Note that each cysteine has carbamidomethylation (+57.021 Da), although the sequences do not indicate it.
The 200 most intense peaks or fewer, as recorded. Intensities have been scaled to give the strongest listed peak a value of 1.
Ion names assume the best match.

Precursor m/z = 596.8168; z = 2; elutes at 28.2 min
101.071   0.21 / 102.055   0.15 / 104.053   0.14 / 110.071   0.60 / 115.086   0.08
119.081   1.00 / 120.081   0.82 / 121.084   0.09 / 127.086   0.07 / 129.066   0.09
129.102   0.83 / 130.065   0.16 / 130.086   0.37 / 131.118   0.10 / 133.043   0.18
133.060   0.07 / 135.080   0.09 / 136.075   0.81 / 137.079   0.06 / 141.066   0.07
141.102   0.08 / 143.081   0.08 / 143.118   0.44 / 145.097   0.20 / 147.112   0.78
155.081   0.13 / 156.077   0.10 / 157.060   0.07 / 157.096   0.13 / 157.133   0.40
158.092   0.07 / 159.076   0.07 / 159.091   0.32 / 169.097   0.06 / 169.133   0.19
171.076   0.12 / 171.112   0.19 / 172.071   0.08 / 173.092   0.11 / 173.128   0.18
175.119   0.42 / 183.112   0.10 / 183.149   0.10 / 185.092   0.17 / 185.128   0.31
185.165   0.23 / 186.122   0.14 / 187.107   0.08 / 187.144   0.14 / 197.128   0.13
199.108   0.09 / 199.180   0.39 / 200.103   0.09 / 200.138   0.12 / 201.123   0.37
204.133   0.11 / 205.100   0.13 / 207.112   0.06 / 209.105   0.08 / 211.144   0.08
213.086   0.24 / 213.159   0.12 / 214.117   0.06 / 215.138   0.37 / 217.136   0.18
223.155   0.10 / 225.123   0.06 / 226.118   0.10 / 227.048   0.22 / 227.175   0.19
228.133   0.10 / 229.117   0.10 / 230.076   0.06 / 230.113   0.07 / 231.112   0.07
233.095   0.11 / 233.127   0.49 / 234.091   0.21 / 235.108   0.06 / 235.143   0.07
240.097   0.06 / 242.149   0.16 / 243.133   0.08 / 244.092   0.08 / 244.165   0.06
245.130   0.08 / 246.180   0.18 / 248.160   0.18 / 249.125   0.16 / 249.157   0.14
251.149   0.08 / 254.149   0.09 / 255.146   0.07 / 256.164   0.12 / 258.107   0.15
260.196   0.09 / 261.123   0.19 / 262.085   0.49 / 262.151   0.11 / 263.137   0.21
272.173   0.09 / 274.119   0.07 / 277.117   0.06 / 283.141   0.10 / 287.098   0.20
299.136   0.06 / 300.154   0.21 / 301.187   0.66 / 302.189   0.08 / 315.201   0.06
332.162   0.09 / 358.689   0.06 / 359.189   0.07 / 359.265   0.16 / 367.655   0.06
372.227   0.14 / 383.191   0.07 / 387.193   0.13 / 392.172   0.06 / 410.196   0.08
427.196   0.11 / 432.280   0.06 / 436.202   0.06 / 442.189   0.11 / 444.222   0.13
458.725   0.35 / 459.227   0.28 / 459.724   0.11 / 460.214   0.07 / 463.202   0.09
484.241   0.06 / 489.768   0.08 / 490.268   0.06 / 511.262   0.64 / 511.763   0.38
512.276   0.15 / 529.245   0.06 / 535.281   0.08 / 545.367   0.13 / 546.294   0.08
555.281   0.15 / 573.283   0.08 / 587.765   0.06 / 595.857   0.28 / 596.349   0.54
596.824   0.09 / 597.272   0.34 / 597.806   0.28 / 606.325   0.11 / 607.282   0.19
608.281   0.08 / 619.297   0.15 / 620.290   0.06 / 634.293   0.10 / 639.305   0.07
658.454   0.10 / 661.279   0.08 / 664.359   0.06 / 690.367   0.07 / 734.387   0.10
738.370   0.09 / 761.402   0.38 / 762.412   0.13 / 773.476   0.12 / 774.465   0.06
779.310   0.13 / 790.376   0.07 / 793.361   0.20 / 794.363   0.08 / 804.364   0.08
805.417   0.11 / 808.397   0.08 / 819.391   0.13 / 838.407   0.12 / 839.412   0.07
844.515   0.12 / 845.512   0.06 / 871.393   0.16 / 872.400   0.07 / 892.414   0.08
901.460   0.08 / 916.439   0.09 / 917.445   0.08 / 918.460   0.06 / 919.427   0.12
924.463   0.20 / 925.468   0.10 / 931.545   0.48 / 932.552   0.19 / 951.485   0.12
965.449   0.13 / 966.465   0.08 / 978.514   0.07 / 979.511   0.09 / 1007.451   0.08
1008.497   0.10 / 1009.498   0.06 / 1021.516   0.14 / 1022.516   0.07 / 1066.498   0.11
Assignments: y1-H2O 129.102; y1 147.112; b2 262.085; y9 931.545; y1-NH3 130.086; a2 234.091; y9 isotope 932.552; y2 246.180; immonium C(cam) 133.043; y3 359.265; y5 545.367; y8 844.515; y7 773.476; y6 658.454; y10++ 546.294; y8 isotope 845.512
Call: TCSADISVIVK (good)
Modifications: only the fixed ones | Elemental formula: C50H89N13O18S | Monoisotopic mass: 1191.6169 Da | Precursor error: +1.8 ppm | Backbone bonds with an ion: 9 of 10 | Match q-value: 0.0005 | From protein: Plastidial pyruvate kinase 3, chloroplastic (PKP3, Q93Z53) | Order taken from the database: S7-V8

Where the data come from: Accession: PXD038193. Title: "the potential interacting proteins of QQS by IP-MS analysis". The sample was prepared from Arabidopsis thaliana. The digestion used trypsin. MS instrument: LTQ | fragmentation: HCD.